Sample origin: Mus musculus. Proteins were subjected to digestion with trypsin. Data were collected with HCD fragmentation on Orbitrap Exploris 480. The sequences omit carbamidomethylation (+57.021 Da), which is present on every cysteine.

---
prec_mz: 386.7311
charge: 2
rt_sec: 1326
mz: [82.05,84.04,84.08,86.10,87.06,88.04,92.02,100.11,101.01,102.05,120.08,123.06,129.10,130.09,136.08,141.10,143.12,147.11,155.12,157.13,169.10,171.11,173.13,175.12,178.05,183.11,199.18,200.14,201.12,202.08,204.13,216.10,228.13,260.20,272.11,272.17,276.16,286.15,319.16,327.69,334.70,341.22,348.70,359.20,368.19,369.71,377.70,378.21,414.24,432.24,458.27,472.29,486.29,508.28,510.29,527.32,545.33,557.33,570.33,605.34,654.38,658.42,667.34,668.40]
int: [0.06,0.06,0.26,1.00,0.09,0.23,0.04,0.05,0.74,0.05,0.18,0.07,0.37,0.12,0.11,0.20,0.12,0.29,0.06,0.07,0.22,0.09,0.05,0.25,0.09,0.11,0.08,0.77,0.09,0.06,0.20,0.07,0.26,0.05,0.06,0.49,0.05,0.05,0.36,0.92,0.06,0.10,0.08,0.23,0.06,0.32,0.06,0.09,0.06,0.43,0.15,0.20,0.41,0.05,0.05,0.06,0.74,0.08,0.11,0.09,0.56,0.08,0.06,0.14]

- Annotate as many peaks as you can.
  {"86.10": "immonium L/I", "200.14": "a2", "545.33": "y5", "432.24": "y4", "129.10": "y1-H2O", "319.16": "y3", "147.11": "y1", "228.13": "b2", "84.08": "immonium K-NH3", "204.13": "y2", "130.09": "y1-NH3", "341.22": "b3", "87.06": "a1", "658.42": "y6", "414.24": "y4-H2O"}

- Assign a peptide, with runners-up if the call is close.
  #1 NLLLN[Deamidated]GK (secure, 99%)

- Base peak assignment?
  m/z 86.10 represents immonium L/I, namely the immonium ion of leucine or isoleucine.